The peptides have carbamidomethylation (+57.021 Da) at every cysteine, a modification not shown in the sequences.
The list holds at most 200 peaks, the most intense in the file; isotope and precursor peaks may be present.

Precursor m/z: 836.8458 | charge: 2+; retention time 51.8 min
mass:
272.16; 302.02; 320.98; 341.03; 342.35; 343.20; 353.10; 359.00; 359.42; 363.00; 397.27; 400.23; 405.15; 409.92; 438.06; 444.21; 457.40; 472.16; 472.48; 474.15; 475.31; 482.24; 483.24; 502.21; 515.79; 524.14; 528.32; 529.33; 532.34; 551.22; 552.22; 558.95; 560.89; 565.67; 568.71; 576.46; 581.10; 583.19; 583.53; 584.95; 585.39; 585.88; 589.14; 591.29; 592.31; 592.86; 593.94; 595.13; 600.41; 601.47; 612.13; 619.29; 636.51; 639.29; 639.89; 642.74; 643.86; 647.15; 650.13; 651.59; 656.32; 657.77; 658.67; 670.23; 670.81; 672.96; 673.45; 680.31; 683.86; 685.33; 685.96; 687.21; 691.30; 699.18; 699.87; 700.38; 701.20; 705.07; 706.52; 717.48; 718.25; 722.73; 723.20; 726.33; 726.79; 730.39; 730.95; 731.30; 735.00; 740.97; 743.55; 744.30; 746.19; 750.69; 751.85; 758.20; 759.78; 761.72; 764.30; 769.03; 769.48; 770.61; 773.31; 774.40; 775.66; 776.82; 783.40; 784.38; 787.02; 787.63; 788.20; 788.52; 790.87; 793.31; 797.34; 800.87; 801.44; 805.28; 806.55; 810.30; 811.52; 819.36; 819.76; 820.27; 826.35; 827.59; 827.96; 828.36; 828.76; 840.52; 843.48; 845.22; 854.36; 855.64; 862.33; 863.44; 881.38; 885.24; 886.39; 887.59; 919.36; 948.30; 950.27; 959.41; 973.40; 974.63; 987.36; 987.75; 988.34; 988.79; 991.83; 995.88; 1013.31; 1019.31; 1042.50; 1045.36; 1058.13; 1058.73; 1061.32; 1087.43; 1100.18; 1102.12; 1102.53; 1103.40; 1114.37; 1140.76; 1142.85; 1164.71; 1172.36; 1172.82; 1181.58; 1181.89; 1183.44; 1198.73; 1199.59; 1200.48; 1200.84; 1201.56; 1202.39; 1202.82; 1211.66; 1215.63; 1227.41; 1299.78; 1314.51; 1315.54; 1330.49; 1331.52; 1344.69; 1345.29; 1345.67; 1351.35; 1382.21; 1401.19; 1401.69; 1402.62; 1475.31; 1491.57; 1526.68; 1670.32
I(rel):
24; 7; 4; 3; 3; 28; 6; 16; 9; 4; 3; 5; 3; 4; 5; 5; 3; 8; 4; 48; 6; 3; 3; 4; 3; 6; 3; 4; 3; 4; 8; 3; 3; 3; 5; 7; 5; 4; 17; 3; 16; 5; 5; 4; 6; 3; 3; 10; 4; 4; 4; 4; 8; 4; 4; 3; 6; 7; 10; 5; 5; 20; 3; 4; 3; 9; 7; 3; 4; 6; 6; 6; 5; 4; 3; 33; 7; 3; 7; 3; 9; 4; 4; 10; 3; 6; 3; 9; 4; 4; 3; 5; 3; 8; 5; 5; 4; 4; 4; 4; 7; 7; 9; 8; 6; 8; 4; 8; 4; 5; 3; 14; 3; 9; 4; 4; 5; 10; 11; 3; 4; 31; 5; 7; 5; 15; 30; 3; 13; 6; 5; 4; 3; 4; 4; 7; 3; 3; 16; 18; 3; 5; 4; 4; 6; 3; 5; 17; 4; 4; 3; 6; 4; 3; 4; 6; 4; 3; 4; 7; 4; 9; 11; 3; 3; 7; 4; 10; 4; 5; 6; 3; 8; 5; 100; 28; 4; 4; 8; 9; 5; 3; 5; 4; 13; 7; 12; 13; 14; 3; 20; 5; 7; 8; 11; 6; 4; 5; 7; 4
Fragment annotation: [(272.16, "y2 +PR"), (343.20, "y3 +A"), (472.16, "y4 +E"), (585.39, "y5 +L"), (700.38, "y6 +D"), (886.39, "y8 +GE"), (1102.53, "y10 +DT"), (1199.59, "y11 +P"), (1314.51, "y12 +D"), (657.77, "y12++"), (359.00, "b4"), (474.15, "b5 +D"), (973.40, "b10"), (1330.49, "b13 +DLE"), (1181.58, "y11-H2O"), (826.35, "b9-H2O"), (1183.44, "b12-H2O"), (827.96, "precursor-H2O++"), (475.31, "b5 isotope"), (701.20, "y6 isotope"), (1103.40, "y10 isotope"), (1200.48, "y11 isotope"), (1315.54, "y12 isotope")]
Peptide call: DGGEDPDTGEDLEAPR
How sure: 99%
Modified residues: none; Molecular formula: C66H101N19O32; Share of listed intensity explained: 31%; Cleavages seen: 9 of 15; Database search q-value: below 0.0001; From protein: AAA+ ATPase domain-containing protein (AB1Y20_004711, A0AB34IYX4); Protein positions: 2786-2801; Species: Prymnesium parvum

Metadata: Organism: Prymnesium parvum. Recorded for this sample: strain: 12B1; material: lyophilized cell pellet; extract: tryptic peptides (urea/SDS lysate). Proteins were subjected to digestion with trypsin. Instrument = Orbitrap Fusion; fragmentation = CID. Expect fragment mass errors of up to 0.5 m/z.